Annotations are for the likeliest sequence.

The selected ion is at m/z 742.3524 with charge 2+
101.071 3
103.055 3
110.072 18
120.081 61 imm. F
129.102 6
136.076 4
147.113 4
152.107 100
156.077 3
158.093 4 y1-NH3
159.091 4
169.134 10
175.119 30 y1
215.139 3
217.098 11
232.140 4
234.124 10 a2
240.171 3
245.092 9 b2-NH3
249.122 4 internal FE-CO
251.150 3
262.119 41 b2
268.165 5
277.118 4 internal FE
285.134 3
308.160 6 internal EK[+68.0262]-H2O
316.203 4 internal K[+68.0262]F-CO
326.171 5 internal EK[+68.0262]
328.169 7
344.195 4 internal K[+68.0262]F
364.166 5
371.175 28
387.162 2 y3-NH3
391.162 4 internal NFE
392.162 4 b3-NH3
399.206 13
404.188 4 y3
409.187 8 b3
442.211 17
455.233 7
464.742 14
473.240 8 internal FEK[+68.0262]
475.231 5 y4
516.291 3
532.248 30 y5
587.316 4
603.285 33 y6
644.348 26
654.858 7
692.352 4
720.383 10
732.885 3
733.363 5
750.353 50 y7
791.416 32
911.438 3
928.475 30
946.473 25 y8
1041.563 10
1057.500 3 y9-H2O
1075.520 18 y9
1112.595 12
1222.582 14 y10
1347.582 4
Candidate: FNFEK[+68.0262]FAGANDR (prob. 99%)
PTMs: crotonylation on K5; Molecular formula: C68H94N18O20; Monoisotopic mass: 1482.6892 Da; Precursor mass error: +0.7 ppm; Intensity explained: 48%; Protein match: Carbamoyl phosphate synthase large chain (carB, P63737)

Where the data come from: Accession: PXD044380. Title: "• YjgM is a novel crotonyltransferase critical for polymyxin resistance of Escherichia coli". Organism(s): Escherichia coli. Sample conditions: material: whole-cell protein; genotype: wild type; extract: crotonyl-lysine peptide enrichment. Digestion protease: trypsin. The instrument was Q Exactive, and the fragmentation method was HCD.